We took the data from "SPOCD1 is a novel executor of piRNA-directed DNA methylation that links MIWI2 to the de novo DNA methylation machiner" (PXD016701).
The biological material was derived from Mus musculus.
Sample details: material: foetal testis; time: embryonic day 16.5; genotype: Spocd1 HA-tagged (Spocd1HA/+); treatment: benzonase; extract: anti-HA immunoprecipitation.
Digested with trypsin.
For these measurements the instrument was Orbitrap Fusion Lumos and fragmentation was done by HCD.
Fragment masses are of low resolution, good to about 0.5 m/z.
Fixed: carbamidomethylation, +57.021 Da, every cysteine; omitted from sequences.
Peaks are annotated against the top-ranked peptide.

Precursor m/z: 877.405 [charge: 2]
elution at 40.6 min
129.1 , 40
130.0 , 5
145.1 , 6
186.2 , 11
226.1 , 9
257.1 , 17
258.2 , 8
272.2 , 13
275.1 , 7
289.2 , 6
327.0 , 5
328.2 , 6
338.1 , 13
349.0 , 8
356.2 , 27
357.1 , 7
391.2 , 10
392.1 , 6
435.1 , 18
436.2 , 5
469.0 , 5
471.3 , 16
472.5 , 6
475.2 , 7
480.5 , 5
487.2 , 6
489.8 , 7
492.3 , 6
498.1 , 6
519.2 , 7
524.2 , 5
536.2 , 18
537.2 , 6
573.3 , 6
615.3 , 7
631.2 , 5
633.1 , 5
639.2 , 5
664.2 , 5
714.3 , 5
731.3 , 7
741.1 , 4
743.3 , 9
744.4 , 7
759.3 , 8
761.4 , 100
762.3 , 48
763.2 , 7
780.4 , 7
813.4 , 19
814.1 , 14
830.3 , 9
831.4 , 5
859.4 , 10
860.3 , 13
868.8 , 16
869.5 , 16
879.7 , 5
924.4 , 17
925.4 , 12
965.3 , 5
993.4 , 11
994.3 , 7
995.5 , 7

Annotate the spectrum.
275.1 = y2, 435.1 = y3, 536.2 = y4, 664.2 = y5, 761.4 = y6, 924.4 = y7, 257.1 = b3, 356.2 = b4, 471.3 = b5, 631.2 = b6, 759.3 = b7, 830.3 = b8, 993.4 = b9, 519.2 = y4-17, 743.3 = y6-18, 338.1 = b4-18, 328.2 = a4, 129.1 = b2 or y1-18, 813.4 = b8-17 or y13^2, 357.1 = b4 iso1, 436.2 = y3 iso1, 472.5 = b5 iso1, 537.2 = y4 iso1, 762.3 = y6 iso1, 831.4 = b8 iso1, 925.4 = y7 iso1, 994.3 = b9 iso1

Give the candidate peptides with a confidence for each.
AGKVDCQAYPQTCQK (99%)

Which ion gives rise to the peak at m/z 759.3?
m/z 759.3 is assigned as b7, that is, the first 7 residues (AGKVDCQ), charge 1+.

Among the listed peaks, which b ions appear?
b3, b4, b5, b6, b7, b8 and b9.